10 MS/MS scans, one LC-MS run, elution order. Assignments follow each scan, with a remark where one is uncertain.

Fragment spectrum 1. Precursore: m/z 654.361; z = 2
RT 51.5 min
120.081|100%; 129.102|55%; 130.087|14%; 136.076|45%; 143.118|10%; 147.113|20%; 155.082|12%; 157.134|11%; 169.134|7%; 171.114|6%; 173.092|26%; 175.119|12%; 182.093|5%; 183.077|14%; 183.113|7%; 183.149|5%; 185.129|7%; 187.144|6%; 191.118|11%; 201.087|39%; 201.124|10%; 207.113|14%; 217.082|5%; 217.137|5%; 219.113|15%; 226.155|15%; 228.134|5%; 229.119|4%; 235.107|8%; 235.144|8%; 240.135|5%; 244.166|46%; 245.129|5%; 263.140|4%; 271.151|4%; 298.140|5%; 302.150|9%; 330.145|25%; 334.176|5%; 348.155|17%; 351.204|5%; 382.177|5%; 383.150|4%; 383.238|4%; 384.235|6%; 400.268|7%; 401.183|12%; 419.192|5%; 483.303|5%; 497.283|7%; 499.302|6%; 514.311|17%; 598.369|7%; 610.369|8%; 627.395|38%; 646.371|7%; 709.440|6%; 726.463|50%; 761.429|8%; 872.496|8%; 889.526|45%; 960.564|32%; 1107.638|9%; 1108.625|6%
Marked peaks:
147.113 → y1
244.166 → y2
400.268 → y3
514.311 → y4
627.395 → y5
726.463 → y6
889.526 → y7
960.564 → y8
1107.638 → y9
201.087 → b2
348.155 → b3
419.192 → b4
129.102 → y1-H2O
130.087 → y1-NH3
226.155 → y2-H2O
383.238 → y3-NH3
497.283 → y4-NH3
610.369 → y5-NH3
709.440 → y6-NH3
872.496 → y7-NH3
183.077 → b2-H2O
330.145 → b3-H2O
401.183 → b4-H2O
173.092 → a2
191.118 → int. AF-CO
207.113 → int. AY-CO
219.113 → int. AF
228.134 → int. LN
235.107 → int. AY
235.144 → int. YV-CO
263.140 → int. YV
271.151 → int. NR
334.176 → int. AYV
382.177 → int. FAY
384.235 → int. LNR
483.303 → int. VLNR
120.081 → immonium F
136.076 → immonium Y
Top candidate: Q[+0.9840]AFAYVLNRPK
Match confidence: 0.99

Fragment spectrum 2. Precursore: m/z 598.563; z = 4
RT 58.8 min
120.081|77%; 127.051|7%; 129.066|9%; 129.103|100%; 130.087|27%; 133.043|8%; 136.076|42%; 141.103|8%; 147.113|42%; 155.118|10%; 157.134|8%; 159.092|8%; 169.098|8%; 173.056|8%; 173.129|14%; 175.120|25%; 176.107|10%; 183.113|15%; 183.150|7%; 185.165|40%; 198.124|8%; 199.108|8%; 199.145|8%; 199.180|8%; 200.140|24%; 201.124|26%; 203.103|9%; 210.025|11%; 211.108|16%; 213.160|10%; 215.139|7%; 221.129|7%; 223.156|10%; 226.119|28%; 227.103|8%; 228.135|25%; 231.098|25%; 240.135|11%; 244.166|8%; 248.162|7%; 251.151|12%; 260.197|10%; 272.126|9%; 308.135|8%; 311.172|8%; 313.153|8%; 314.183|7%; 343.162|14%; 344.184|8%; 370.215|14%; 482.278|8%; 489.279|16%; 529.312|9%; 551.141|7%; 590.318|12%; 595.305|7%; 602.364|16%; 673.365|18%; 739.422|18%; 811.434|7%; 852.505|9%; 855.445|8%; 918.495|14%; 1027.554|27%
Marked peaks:
147.113 → y1
248.162 → y2
590.318 → y6
855.445 → y16²⁺
314.183 → b3
482.278 → b5
129.103 → y1-H2O
130.087 → y1-NH3
226.119 → b2-NH3
136.076 → immonium Y
Top candidate: KNAPAQAN[+0.9840]GDLSKYELVAEAATK isolated at M+1
Match confidence: 0.60

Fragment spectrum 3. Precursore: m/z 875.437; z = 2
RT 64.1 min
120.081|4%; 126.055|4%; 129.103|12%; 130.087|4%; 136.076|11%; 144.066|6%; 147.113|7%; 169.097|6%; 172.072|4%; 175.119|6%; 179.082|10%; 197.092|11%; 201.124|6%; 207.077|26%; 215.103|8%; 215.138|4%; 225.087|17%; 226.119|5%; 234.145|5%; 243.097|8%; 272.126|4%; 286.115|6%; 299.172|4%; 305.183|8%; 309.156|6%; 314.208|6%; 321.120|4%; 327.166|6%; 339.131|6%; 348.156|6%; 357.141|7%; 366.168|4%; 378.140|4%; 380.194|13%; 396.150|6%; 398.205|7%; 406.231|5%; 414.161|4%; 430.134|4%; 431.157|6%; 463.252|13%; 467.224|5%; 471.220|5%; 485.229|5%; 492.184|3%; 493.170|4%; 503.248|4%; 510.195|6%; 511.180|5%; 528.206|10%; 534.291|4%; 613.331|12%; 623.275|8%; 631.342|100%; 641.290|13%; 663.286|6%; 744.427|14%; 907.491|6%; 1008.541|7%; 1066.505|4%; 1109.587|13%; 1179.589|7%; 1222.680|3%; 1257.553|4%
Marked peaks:
147.113 → y1
234.145 → y2
305.183 → y3
406.231 → y4
463.252 → y5
534.291 → y6
631.342 → y7
744.427 → y8
907.491 → y9
1008.541 → y10
1109.587 → y11
1222.680 → y12
243.097 → b2
357.141 → b3
414.161 → b4
528.206 → b5
641.290 → b6
129.103 → y1-H2O
130.087 → y1-NH3
613.331 → y7-H2O
225.087 → b2-H2O
339.131 → b3-H2O
396.150 → b4-H2O
510.195 → b5-H2O
511.180 → b5-NH3
623.275 → b6-H2O
144.066 → a1
215.103 → a2
169.097 → int. PA
172.072 → int. NG
215.138 → int. IT
226.119 → int. PAG
286.115 → int. NGN
327.166 → int. PAGT
348.156 → int. TTY-H2O
366.168 → int. TTY
398.205 → int. PAGTA
136.076 → immonium Y
Top candidate: [+42.0106]-EANGNITTYIPAGTASK
Match confidence: 0.65

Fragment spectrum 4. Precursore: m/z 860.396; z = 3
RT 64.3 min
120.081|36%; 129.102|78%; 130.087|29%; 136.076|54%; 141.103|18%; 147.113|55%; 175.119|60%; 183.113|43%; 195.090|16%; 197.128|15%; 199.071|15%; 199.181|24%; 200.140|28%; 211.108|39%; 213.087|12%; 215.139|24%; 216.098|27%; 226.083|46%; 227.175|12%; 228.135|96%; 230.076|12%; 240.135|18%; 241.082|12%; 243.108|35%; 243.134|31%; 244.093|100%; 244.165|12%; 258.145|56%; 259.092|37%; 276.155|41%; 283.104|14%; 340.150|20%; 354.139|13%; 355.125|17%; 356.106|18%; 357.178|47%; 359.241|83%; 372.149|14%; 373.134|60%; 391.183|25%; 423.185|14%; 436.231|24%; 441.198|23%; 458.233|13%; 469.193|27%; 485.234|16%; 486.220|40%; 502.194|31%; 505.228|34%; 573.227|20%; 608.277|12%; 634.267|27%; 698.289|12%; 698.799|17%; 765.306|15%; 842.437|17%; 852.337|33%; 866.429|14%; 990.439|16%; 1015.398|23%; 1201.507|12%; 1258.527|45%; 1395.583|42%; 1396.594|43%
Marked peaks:
147.113 → y1
276.155 → y2
391.183 → y3
505.228 → y4
634.267 → y5
765.306 → y6
852.337 → y7
1015.398 → y8
1201.507 → y10
1258.527 → y11
1395.583 → y12
698.289 → y12²⁺
990.439 → y17²⁺
228.135 → b2
357.178 → b3
486.220 → b4
129.102 → y1-H2O
130.087 → y1-NH3
258.145 → y2-H2O
211.108 → b2-NH3
340.150 → b3-NH3
469.193 → b4-NH3
200.140 → a2
195.090 → int. HG
199.181 → int. LI-CO
215.139 → int. EL-CO
216.098 → int. NE-CO
226.083 → int. NE-H2O
227.175 → int. LI
230.076 → int. ND
241.082 → int. EE-H2O
243.134 → int. EL
244.093 → int. NE
259.092 → int. EE
355.125 → int. NEE-H2O
373.134 → int. NEE
136.076 → immonium Y
1396.594 → y12 M+1
Top candidate: INEELIEN[+0.9840]QVHGSVYSMENDEK isolated at M+1
Match confidence: 0.70
Lower-ranked matches: INEELIENQ[+0.9840]VHGSVYSMENDEK isolated at M+1 - 0.15

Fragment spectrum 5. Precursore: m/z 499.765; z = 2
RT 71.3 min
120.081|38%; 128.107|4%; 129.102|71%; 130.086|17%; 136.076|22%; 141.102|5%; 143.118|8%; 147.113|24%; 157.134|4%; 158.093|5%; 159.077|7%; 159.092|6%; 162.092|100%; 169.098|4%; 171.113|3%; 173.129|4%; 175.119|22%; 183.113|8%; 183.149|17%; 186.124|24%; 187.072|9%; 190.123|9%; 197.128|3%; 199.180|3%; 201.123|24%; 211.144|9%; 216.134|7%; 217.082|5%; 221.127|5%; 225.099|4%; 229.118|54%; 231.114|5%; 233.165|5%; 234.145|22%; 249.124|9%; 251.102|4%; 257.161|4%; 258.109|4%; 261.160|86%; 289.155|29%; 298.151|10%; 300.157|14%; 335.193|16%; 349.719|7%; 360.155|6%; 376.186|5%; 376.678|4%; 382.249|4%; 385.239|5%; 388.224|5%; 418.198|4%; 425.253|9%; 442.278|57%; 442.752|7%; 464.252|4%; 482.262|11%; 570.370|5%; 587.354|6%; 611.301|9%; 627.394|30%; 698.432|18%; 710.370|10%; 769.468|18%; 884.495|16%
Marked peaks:
147.113 → y1
234.145 → y2
335.193 → y3
482.262 → y4
611.301 → y5
710.370 → y6
289.155 → b2
388.224 → b3
129.102 → y1-H2O
130.086 → y1-NH3
216.134 → y2-H2O
464.252 → y4-H2O
261.160 → a2
376.186 → int. VEF
120.081 → immonium F
136.076 → immonium Y
Top candidate: [+26.0157]-VYVEFTSK
Match confidence: 0.90

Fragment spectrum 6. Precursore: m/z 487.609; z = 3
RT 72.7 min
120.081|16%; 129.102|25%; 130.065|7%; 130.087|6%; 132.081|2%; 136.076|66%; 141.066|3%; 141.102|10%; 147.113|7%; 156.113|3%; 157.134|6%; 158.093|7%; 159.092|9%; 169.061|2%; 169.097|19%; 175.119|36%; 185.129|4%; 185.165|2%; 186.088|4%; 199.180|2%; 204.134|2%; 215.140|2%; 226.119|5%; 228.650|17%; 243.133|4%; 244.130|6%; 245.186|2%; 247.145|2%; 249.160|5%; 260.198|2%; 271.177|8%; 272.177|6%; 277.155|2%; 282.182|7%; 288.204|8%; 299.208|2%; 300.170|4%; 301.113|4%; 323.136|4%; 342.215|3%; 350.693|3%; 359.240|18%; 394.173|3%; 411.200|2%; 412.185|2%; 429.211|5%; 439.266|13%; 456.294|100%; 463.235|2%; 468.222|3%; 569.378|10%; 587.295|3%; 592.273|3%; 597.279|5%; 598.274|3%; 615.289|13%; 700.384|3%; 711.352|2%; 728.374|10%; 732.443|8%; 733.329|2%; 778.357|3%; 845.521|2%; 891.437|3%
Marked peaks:
175.119 → y1
288.204 → y2
359.240 → y3
456.294 → y4
228.650 → y4²⁺
569.378 → y5
732.443 → y6
845.521 → y7
186.088 → b2
301.113 → b3
429.211 → b4
615.289 → b5
728.374 → b6
891.437 → b7
271.177 → y2-NH3
342.215 → y3-NH3
439.266 → y4-NH3
169.061 → b2-NH3
411.200 → b4-H2O
412.185 → b4-NH3
597.279 → b5-H2O
711.352 → b6-NH3
158.093 → a2
587.295 → a5
141.102 → int. PA-CO
157.134 → int. AL-CO
169.097 → int. PA
185.129 → int. AL
244.130 → int. DK
249.160 → int. IY-CO
272.177 → int. WI-CO
277.155 → int. IY
282.182 → int. LPA
300.170 → int. WI
463.235 → int. WIY
136.076 → immonium Y
159.092 → immonium W
Top candidate: ANDKWIYLPALR isolated at M+1
Match confidence: 0.99

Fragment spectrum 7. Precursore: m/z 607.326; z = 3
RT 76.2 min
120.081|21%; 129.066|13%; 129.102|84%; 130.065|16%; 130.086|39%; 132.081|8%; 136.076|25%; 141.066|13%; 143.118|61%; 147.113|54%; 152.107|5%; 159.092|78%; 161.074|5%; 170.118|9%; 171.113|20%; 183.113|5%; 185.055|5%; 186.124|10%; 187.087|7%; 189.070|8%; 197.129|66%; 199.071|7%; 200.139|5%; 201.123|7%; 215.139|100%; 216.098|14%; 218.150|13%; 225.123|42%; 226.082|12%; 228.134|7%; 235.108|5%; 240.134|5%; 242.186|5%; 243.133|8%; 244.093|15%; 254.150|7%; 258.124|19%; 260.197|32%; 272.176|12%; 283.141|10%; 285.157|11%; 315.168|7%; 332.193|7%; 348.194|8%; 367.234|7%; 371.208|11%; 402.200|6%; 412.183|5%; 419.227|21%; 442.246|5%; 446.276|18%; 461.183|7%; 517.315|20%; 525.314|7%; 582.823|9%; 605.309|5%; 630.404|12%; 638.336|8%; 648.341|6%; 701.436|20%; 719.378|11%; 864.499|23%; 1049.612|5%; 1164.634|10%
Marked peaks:
147.113 → y1
260.197 → y2
446.276 → y3
517.315 → y4
630.404 → y5
701.436 → y6
864.499 → y7
1049.612 → y9
525.314 → y9²⁺
1164.634 → y10
582.823 → y10²⁺
243.133 → b2
129.102 → y1-H2O
130.086 → y1-NH3
242.186 → y2-H2O
638.336 → y11-H2O²⁺
225.123 → b2-H2O
215.139 → a2
143.118 → int. LG-CO
171.113 → int. LG
186.124 → int. GK
200.139 → int. LN-CO
216.098 → int. NE-CO
226.082 → int. NE-H2O
228.134 → int. LN
235.108 → int. YA
244.093 → int. NE
258.124 → int. AW
285.157 → int. GLN
348.194 → int. YAL
371.208 → int. LAW
419.227 → int. YALA
442.246 → int. ALAW
136.076 → immonium Y
159.092 → immonium W
Top candidate: ELGLNEN[+0.9840]GKYALAWIK
Match confidence: 0.98

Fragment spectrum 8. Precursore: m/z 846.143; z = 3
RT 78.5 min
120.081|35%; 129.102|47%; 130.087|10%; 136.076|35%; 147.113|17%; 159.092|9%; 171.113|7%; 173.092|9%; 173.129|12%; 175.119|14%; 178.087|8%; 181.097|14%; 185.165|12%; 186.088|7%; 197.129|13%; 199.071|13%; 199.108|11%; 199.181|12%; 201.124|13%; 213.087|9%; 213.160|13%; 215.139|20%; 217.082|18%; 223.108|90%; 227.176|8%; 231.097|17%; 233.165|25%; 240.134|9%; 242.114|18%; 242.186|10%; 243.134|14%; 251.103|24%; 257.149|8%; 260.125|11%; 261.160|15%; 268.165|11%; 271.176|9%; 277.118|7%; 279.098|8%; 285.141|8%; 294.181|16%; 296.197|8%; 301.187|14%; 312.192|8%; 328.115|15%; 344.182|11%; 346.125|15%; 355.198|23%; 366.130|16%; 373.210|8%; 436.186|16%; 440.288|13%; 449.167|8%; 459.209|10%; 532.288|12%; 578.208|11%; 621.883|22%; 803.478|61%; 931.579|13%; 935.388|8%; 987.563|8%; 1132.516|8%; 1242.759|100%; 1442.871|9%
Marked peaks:
175.119 → y1
803.478 → y7
931.579 → y8
1242.759 → y11
621.883 → y11²⁺
1442.871 → y13
251.103 → b2
366.130 → b3
271.176 → y2-NH3
449.167 → b4-H2O
578.208 → b5-H2O
223.108 → a2
240.134 → int. PAA
242.114 → int. TAS-H2O
260.125 → int. TAS
294.181 → int. IPT-H2O
312.192 → int. IPT
328.115 → int. DTE-H2O
344.182 → int. TEL
346.125 → int. DTE
373.210 → int. LTAS
440.288 → int. PTLK
459.209 → int. DTEL
136.076 → immonium Y
Top candidate: SYDTELVLTASIPTLKPAAIYLR isolated at M+1
Match confidence: 0.90

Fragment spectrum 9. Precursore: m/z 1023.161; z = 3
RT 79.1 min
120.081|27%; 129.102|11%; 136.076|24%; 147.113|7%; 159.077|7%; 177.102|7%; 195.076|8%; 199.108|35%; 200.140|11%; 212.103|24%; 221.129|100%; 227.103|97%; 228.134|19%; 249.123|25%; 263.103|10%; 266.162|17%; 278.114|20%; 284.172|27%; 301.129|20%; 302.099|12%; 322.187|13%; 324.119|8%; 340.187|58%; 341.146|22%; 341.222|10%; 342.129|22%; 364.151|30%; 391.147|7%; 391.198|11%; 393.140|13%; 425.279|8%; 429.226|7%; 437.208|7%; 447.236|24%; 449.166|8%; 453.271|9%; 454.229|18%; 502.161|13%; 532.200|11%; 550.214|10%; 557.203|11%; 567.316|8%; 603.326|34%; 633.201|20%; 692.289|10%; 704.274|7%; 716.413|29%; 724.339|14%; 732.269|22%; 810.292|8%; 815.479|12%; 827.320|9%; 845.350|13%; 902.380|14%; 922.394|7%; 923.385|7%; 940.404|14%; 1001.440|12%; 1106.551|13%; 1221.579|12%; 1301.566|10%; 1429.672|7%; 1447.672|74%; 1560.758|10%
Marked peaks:
147.113 → y1
284.172 → y2
447.236 → y3
603.326 → y5
716.413 → y6
815.479 → y7
1106.551 → y9
1221.579 → y10
1447.672 → y12
724.339 → y12²⁺
1560.758 → y13
249.123 → b2
364.151 → b3
550.214 → b5
827.320 → b7
940.404 → b8
129.102 → y1-H2O
266.162 → y2-H2O
429.226 → y3-H2O
1429.672 → y12-H2O
532.200 → b5-H2O
810.292 → b7-NH3
922.394 → b8-H2O
923.385 → b8-NH3
221.129 → a2
199.108 → int. PE-CO
200.140 → int. NL-CO
212.103 → int. NP
227.103 → int. PE
228.134 → int. NL
263.103 → int. FD
278.114 → int. YN
301.129 → int. YH
302.099 → int. DAD
324.119 → int. PED-H2O
340.187 → int. PEI
341.146 → int. NPE
342.129 → int. PED
391.147 → int. C[+57.0215]MV
391.198 → int. YNL
393.140 → int. DYN
449.166 → int. FDAD
453.271 → int. PEII
454.229 → int. LNPE
502.161 → int. PEDC[+57.0215]
633.201 → int. PEDC[+57.0215]M
732.269 → int. PEDC[+57.0215]MV
120.081 → immonium F
136.076 → immonium Y
Top candidate: TFDADYNLLNPEIIPEDC[+57.0215]MVLGVYHK isolated at M+1
Match confidence: 0.98

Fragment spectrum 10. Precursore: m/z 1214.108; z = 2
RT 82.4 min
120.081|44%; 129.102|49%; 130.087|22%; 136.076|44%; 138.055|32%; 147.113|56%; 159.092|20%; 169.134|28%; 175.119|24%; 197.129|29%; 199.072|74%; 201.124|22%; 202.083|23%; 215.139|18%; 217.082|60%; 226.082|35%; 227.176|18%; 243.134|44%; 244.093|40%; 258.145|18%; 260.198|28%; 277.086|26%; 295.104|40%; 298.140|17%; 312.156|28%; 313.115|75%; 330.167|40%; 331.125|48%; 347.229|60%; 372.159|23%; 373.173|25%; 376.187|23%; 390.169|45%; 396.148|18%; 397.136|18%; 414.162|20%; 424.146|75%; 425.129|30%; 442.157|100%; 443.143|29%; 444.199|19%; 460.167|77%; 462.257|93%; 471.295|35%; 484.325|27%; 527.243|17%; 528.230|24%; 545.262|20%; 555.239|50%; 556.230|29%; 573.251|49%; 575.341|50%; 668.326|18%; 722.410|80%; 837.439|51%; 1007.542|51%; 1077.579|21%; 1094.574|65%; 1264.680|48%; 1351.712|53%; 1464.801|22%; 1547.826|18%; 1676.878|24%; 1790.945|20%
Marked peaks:
147.113 → y1
260.198 → y2
347.229 → y3
462.257 → y4
575.341 → y5
722.410 → y6
837.439 → y7
1007.542 → y9
1094.574 → y10
1264.680 → y12
1351.712 → y13
1464.801 → y14
244.093 → b2
331.125 → b3
460.167 → b4
573.251 → b5
129.102 → y1-H2O
130.087 → y1-NH3
1547.826 → y15-CH4SO
1676.878 → y16-CH4SO
226.082 → b2-H2O
313.115 → b3-H2O
442.157 → b4-H2O
443.143 → b4-NH3
555.239 → b5-H2O
556.230 → b5-NH3
668.326 → b6-H2O
199.072 → int. SE-H2O
201.124 → int. LS
202.083 → int. NS
215.139 → int. EI-CO
217.082 → int. SE
227.176 → int. II
243.134 → int. EI
258.145 → int. LSG
277.086 → int. EM[+15.9949]
312.156 → int. SEI-H2O
330.167 → int. SEI
372.159 → int. IEM[+15.9949]-H2O
373.173 → int. SGLD
376.187 → int. LDF
390.169 → int. IEM[+15.9949]
120.081 → immonium F
Top candidate: ENSEIIEM[+15.9949]LSGLSGLDFIDSLK isolated at M+1
Match confidence: 0.99

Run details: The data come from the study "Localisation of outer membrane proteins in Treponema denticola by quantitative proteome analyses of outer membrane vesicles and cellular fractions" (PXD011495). This sample is of Treponema denticola ATCC 35405 origin. Sample conditions: strain: ATCC 35405. Cleavage enzyme: trypsin. Instrument: Q Exactive, HCD.